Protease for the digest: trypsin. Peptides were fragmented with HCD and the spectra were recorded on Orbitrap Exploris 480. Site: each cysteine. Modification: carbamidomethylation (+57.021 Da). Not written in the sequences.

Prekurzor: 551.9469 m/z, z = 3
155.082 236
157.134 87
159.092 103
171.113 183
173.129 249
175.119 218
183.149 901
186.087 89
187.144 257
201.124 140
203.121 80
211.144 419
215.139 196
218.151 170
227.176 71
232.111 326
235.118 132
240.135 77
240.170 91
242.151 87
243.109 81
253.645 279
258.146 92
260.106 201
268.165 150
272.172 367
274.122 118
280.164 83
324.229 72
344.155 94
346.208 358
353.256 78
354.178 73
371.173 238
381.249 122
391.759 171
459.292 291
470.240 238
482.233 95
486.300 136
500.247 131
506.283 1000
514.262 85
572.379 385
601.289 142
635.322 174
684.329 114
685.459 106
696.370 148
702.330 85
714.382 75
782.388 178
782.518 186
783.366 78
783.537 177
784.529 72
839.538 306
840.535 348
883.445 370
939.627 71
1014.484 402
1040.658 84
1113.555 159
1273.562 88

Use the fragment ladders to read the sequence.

A precursor at m/z 551.9469 with charge 3+ means a neutral mass of 1652.819 Da.

y ions, from the C-terminus, starting at water plus a proton (19.018):
y1 175.119: +156.101 = R
y2 272.172: +97.053 = P
y4 506.283: +234.111 = a gap (could be A + Y, or F + S, or H + P, in either order)
y5 635.322: +129.039 = E
y6 782.388: +147.066 = F
y7 883.445: +101.057 = T
y8 1014.484: +131.039 = M
y9 1113.555: +99.071 = V
From the final y ion to the whole peptide (MH+): 540.27 = residues left unassigned

b ions: N-terminus first, starting mass one proton (1.007):
b2 171.113: +170.106 = a gap (could be A + V, or G + L/I, in either order)
b3 268.165: +97.052 = P
b4 381.249: +113.084 = L/I

From b 381.249, y 1113.555 and the neutral mass: 160.03 = C(+57.02)

These steps get as far as <170.106>PLCVMTFE<234.111>PR, leaving the gaps open. Leu and Ile weigh the same, so both are written L.

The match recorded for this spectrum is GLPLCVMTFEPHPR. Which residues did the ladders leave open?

Gap 170.106 -> GL (170.106)
Gap 234.111 -> PH (234.112)
Calculated mass 1652.817 Da; observed 1652.819 Da.

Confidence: 0.99
What each peak is: b2 (171.113), y1 (175.119), a3 (240.170), y4++ (253.645), b3 (268.165), y2 (272.172), int LPL (324.229), a4 (353.256), int PLC (371.173), b4 (381.249), int PLCV (470.240), y4 (506.283), y5 (635.322), int PLCVMT (702.330), y6 (782.388), y7 (883.445), y8 (1014.484), y9 (1113.555)